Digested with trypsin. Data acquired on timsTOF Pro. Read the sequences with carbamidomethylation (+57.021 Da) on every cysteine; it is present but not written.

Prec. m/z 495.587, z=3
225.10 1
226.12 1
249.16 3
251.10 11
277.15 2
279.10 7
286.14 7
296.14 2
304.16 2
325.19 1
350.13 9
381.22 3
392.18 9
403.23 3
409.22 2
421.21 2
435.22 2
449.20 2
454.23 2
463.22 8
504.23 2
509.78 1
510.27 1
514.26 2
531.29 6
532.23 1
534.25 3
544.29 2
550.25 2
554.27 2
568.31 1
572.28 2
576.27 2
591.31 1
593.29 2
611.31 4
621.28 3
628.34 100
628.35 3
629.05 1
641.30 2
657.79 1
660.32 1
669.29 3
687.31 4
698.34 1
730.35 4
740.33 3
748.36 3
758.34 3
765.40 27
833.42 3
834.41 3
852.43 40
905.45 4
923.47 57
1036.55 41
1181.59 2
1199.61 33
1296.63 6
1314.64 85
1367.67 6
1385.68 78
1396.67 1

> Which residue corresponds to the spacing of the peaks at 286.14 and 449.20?
The step is 163.06; tyrosine (Y) has residue mass 163.06 and matches it.

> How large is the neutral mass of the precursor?
(m/z − 1.00728) × 3 = 1483.739 Da.

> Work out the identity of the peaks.
304.16 [y2 +ER]; 403.23 [y3 +V]; 531.29 [y4 +Q]; 628.34 [y5 +P]; 765.40 [y6 +H]; 852.43 [y7 +S]; 923.47 [y8 +A]; 1036.55 [y9 +L]; 1199.61 [y10 +Y]; 1314.64 [y11 +D]; 1385.68 [y12 +A]; 286.14 [b3 +VAD]; 449.20 [b4 +Y]; 1181.59 [b11]; 514.26 [y4-NH3]; 611.31 [y5-NH3]; 905.45 [y8-H2O]; 509.78 [y9-H2O^2+]; 510.27 [y9-NH3^2+]; 1296.63 [y11-H2O]; 1367.67 [y12-H2O]; 421.21 [a4]; 225.10 [int(SH)]; 226.12 [int(PQ)]; 249.16 [int(YL-CO)]; 251.10 [int(DY-CO)]; 277.15 [int(YL)]; 279.10 [int(DY)]; 296.14 [int(ASH)]; 325.19 [int(PQV)]; 350.13 [int(ADY)]; 392.18 [int(DYL)]; 409.22 [int(LASH)]; 435.22 [int(YLAS)]; 454.23 [int(PQVE)]; 463.22 [int(ADYL)]

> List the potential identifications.
1. VADYLASHPQVER [near certain]

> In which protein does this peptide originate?
O-acetylhomoserine/O-acetylserine sulfhydrylase (Amuc_2013, B2UP52), residues 305 to 317.

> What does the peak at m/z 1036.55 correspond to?
m/z 1036.55 is assigned as y9, that is, the last 9 residues (LASHPQVER), charge 1+.